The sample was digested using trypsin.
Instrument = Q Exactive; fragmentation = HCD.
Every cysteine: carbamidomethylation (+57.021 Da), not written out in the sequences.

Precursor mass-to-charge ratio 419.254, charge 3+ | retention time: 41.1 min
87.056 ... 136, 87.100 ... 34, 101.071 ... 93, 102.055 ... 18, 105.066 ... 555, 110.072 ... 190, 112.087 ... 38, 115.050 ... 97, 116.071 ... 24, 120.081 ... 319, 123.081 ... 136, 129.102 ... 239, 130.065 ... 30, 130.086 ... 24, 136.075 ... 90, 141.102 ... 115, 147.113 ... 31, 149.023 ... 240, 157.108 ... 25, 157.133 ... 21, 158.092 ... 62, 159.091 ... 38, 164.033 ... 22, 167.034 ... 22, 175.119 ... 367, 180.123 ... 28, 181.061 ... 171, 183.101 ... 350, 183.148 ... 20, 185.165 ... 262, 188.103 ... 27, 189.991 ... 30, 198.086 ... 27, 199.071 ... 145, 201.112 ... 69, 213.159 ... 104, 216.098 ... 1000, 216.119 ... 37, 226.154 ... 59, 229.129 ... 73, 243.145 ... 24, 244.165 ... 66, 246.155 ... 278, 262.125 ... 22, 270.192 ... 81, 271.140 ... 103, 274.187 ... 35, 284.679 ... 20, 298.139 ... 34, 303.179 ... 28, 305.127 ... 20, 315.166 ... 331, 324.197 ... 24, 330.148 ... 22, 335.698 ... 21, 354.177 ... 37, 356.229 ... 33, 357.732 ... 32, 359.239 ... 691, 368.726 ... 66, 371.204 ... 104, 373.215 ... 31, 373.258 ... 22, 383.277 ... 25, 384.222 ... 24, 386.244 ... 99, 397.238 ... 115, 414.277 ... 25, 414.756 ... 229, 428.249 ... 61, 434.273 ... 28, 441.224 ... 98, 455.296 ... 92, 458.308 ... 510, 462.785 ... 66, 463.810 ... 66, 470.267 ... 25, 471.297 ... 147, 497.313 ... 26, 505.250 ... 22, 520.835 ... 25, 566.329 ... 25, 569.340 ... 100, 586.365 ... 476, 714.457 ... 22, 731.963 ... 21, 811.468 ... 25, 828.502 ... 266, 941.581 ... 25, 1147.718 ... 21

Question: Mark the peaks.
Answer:
  175.119 y1 +R
  246.155 y2 +A
  359.239 y3 +L
  180.123 y3²⁺
  458.308 y4 +V
  586.365 y5 +Q
  828.502 y6 +K[GG]
  414.756 y6²⁺
  941.581 y7 +I
  471.297 y7²⁺
  520.835 y8²⁺ +V
  216.098 b2 +SQ
  315.166 b3 +V
  428.249 b4 +I
  335.698 b5²⁺ +K[GG]
  157.108 y1-H2O
  158.092 y1-NH3
  229.129 y2-NH3
  569.340 y5-NH3
  462.785 y7-NH3²⁺
  198.086 b2-H2O
  199.071 b2-NH3
  298.139 b3-NH3
  188.103 a2
  185.165 int. VI-CO
  213.159 int. VI
  356.229 int. IK[GG]
  371.204 int. K[GG]Q
  455.296 int. VIK[GG]
  101.071 immonium Q
  112.087 immonium R-NH3

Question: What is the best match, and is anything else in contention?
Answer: SQVIK[GG]QVLAR
Probability: 0.99

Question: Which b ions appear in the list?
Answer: b2, b3, b4 and b5.

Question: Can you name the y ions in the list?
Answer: y1, y2, y3, y4, y5, y6, y7 and y8.

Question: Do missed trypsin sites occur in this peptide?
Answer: None.

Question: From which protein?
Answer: Aldehyde dehydrogenase family 3 member B1 (Aldh3b1, Q80VQ0), residues 371 to 380.